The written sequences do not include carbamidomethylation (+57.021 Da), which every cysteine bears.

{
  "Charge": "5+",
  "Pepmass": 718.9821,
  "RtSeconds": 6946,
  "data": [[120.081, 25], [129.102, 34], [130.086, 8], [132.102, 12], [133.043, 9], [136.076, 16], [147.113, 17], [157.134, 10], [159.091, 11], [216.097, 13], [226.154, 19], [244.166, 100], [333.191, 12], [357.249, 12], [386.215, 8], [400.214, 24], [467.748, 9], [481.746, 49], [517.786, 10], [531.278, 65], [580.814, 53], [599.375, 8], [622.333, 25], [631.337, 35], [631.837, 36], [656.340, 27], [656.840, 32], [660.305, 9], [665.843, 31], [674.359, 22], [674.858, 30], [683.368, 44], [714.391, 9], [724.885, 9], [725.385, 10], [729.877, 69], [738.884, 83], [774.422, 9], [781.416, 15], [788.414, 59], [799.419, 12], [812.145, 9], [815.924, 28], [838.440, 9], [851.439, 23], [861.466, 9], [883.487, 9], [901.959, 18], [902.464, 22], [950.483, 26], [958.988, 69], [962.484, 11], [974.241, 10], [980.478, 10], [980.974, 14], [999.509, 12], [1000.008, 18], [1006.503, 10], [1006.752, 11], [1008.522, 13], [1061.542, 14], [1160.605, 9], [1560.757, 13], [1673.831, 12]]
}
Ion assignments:
y1 +K: 147.113
y2 +P: 244.166
y3 +I: 357.249
y5 +LE: 599.375
y7 +FD: 861.466
y14^2: 815.924
y15^2 +A: 851.439
y16^2 +T: 901.959
y17^2 +N: 958.988
y18^2 +V: 1008.522
b7: 799.419
b7^2: 400.214
b8 +Y: 962.484
b8^2: 481.746
b9 +V: 1061.542
b9^2: 531.278
b10 +V: 1160.605
b10^2: 580.814
b11^2 +T: 631.337
b12^2 +S: 674.858
b13^2 +Q: 738.884
b14^2 +V: 788.414
y1-18: 129.102
y1-17: 130.086
y2-18: 226.154
y17-17^2: 950.483
y18-18^2: 999.509
y18-17^2: 1000.008
b7-18: 781.416
b11-18^2: 622.333
b12-18^2: 665.843
b13-18^2: 729.877
int SQ: 216.097
imm F: 120.081
imm Y: 136.076
b11^2 isotope: 631.837
y16^2 isotope: 902.464
Putative peptide: VTSRFAHYVVTSQVVNTANEAREVAFDLEIPK
Confidence: 0.98
PTMs: none
Elemental formula: C160H252N44O50
Error: +5.9 ppm
Matched intensity: 76%
Bonds covered: 17 of 31
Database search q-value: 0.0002
Protein: Inter-alpha-trypsin inhibitor heavy chain H1 (ITIH1, P19827)
Location: 62-93
Observed mass: 3589.874 Da
Order taken from the database: V1-H7, N19-A25, F26-D27, L28-E29

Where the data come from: Sample origin: Homo sapiens. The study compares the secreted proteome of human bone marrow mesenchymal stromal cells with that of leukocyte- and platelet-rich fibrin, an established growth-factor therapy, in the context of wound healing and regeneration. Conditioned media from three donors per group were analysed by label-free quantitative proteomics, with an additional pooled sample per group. Conditions of this sample: material: L-PRF conditioned medium; extract: conditioned medium, 3 kDa ultrafiltration. Protease for the digest: trypsin. The spectra come from LTQ Orbitrap Elite, and fragmentation was by HCD.